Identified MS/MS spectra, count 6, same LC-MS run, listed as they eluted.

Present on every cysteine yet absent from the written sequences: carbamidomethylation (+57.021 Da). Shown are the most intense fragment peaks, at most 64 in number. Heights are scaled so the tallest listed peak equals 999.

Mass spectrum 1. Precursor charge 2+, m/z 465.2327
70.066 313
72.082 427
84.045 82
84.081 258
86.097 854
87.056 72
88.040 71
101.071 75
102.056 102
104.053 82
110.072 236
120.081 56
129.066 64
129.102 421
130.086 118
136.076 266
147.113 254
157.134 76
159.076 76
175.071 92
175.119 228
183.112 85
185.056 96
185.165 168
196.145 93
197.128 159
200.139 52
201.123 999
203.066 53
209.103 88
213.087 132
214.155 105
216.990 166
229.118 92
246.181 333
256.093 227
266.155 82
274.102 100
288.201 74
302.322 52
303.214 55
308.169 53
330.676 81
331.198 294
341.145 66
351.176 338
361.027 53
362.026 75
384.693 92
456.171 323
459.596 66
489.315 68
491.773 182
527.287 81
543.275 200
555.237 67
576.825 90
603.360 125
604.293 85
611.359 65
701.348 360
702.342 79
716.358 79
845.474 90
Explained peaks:
* 70.07 = imm P
* 84.08 = imm K-NH3
* 86.10 = imm L/I
* 88.04 = a1
* 129.10 = y1-H2O
* 130.09 = y1-NH3
* 147.11 = y1
* 175.07 = a2
* 185.06 = b2-H2O
* 203.07 = b2
* 256.09 = b3-H2O
* 274.10 = b3
* 331.20 = y3
* 543.28 = y5
Rank 1: DSALPDPSK
Assignment confidence: 0.85
Modifications: none | Cleavages seen: 5 of 8

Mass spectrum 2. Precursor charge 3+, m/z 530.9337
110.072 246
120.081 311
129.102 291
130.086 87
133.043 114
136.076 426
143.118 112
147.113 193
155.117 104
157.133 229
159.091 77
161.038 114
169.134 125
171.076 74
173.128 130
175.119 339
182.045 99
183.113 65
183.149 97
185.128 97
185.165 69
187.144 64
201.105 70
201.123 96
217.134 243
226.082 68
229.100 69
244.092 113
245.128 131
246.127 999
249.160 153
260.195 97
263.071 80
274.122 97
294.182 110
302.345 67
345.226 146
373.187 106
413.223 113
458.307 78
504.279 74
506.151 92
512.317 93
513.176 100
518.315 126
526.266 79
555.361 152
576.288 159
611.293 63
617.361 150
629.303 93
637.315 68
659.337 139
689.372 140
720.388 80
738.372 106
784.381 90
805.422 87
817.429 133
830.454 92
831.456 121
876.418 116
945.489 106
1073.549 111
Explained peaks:
* 110.07 = imm H
* 120.08 = imm F
* 133.04 = a1
* 136.08 = imm Y
* 175.12 = y1
* 246.13 = a2
* 274.12 = b2
* 373.19 = PFQ internal
* 413.22 = y3
* 576.29 = y4
* 629.30 = PFQQQ internal
* 659.34 = y10 2+
* 689.37 = y5
* 817.43 = y6
* 945.49 = y7
* 1073.55 = y8
Rank 1: CIPFQQQLYTHR
Assignment confidence: 0.99
Modifications: only the fixed ones | Cleavages seen: 8 of 11

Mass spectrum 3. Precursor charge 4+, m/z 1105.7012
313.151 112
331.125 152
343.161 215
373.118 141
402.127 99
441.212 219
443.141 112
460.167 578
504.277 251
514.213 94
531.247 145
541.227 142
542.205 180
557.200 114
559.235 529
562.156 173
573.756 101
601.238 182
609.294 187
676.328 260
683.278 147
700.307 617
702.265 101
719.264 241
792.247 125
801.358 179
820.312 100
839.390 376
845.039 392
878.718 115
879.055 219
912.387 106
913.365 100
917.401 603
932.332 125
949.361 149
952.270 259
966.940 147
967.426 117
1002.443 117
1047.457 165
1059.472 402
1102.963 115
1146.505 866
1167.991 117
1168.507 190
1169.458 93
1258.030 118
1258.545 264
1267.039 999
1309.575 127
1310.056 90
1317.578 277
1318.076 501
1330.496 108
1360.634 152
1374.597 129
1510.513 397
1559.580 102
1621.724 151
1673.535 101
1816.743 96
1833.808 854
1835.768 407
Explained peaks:
* 313.15 = PTN internal
* 331.13 = b3
* 343.16 = NEV internal
* 373.12 = PDC internal
* 402.13 = NDGD internal
* 441.21 = PTNQ internal
* 443.14 = b4-NH3
* 460.17 = b4
* 504.28 = y4
* 541.23 = b5-H2O
* 542.21 = b5-NH3
* 559.24 = b5
* 573.76 = y10 2+
* 601.24 = PTNQC internal
* 676.33 = y6
* 700.31 = PTNQCV internal
* 719.26 = b6
* 820.31 = b7
* 839.39 = y7
* 845.04 = y22 3+
* 878.72 = y23 3+
* 879.06 = y23 3+ isotope
* 917.40 = y16 2+
* 932.33 = b8-NH3
* 949.36 = b8
* 966.94 = y17 2+
* 1002.44 = y8
* 1059.47 = y9
* 1146.51 = y10
* 1167.99 = y20 2+
* 1258.03 = y22-H2O 2+
* 1258.55 = y22-NH3 2+
* 1267.04 = y22 2+
* 1317.58 = y23 2+
* 1318.08 = y23 2+ isotope
* 1360.63 = y12
* 1510.51 = b13
* 1621.72 = y14
* 1833.81 = y16
Rank 1: TDNEVCTECNDGDYLTPTNQCVPDCTTISGYYGDNDKK
Assignment confidence: 0.99
Modifications: only the fixed ones | Cleavages seen: 20 of 37

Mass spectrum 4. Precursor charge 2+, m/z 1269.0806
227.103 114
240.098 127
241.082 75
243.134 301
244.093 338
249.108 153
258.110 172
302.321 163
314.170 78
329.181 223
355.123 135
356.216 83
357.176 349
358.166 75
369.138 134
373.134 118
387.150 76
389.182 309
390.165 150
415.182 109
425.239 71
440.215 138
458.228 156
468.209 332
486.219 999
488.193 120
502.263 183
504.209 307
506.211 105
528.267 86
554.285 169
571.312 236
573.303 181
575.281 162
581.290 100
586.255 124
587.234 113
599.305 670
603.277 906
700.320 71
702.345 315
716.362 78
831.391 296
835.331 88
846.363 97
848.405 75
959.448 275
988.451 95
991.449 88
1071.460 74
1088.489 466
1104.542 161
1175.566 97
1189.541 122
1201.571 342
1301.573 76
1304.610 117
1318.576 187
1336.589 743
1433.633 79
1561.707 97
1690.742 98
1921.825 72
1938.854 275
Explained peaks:
* 244.09 = b3
* 249.11 = y2
* 314.17 = LAE internal
* 329.18 = a4
* 356.22 = IEI internal
* 357.18 = b4
* 369.14 = EEQ-H2O internal
* 387.15 = EEQ internal
* 389.18 = PYQ internal
* 390.17 = PEY internal
* 415.18 = GDIE internal
* 468.21 = b5-H2O
* 486.22 = b5
* 488.19 = y4-H2O
* 502.26 = PYQL internal
* 504.21 = PEYN internal
* 506.21 = y4
* 571.31 = a6
* 573.30 = PYQLA internal
* 581.29 = b6-H2O
* 599.31 = b6
* 603.28 = PEYNV internal
* 702.35 = PYQLAE internal
* 835.33 = y7
* 988.45 = b9
* 1201.57 = b11
* 1318.58 = y11-H2O
* 1336.59 = y11
* 1921.83 = y16-NH3
* 1938.85 = y16
Rank 1: AGDIEIPEYNVPYQLAEEQETE
Assignment confidence: 0.90
Modifications: none | Cleavages seen: 9 of 21

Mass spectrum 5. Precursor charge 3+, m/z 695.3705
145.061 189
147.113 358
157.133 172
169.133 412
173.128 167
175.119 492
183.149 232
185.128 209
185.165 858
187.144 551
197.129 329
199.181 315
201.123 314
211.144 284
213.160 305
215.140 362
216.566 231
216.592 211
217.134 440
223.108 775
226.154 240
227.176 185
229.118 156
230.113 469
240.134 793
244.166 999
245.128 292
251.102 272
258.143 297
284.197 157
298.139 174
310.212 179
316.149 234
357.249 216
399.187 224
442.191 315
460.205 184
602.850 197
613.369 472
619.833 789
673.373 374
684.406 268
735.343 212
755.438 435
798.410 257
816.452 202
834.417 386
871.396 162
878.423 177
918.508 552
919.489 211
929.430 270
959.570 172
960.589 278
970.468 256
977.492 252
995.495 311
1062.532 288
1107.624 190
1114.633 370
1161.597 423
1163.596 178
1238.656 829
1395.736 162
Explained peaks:
* 175.12 = y1
* 613.37 = y5
* 684.41 = y6
* 755.44 = y7
* 871.40 = b10
* 918.51 = y8
* 970.47 = b11
* 1114.63 = y10
Rank 1: EGPGGLASMAVPVYAAPEVLR
Assignment confidence: 0.90
Modifications: none | Cleavages seen: 7 of 20
Probably mixed in: TQVDIVLECTGR, 2+, precursor 695.86. Ions: b2 230.11, y6 735.34, y7 834.42, y9 1062.53, y10 1161.60

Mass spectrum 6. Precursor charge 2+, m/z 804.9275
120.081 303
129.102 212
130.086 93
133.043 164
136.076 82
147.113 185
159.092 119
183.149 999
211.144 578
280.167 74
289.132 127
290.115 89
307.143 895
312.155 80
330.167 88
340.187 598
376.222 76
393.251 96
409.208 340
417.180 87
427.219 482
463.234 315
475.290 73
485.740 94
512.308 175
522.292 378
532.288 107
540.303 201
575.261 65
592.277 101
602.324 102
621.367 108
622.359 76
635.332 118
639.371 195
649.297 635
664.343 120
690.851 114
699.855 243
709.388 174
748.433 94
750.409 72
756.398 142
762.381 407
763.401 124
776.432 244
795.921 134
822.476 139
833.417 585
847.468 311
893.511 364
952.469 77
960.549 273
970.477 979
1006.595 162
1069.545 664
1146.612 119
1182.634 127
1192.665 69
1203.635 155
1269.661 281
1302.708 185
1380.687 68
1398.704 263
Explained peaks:
* 120.08 = imm F
* 129.10 = y1-H2O
* 130.09 = y1-NH3
* 147.11 = y1
* 159.09 = imm W
* 376.22 = y3
* 417.18 = b4
* 475.29 = y4
* 622.36 = y5
* 709.39 = y6
* 795.92 = p-H2O 2+
* 822.48 = y7
* 893.51 = y8
* 1006.60 = y9
* 1192.67 = y10
Rank 1: LGMDWIALSFVQTK
Assignment confidence: 0.90
Modifications: none | Cleavages seen: 9 of 13

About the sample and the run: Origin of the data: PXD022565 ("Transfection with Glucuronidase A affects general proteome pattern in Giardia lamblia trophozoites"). Sample origin: Giardia duodenalis assemblage B. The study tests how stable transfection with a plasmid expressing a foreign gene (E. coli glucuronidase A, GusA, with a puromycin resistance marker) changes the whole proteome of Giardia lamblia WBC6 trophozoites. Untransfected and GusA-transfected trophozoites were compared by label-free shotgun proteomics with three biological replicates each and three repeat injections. The sample: strain: WBC6; material: trophozoites; genotype: wild type (untransfected); medium: modified TYI-S-33. Peptides were produced with trypsin as the protease. The mass spectrometer used was Q Exactive HF, with HCD as the fragmentation method.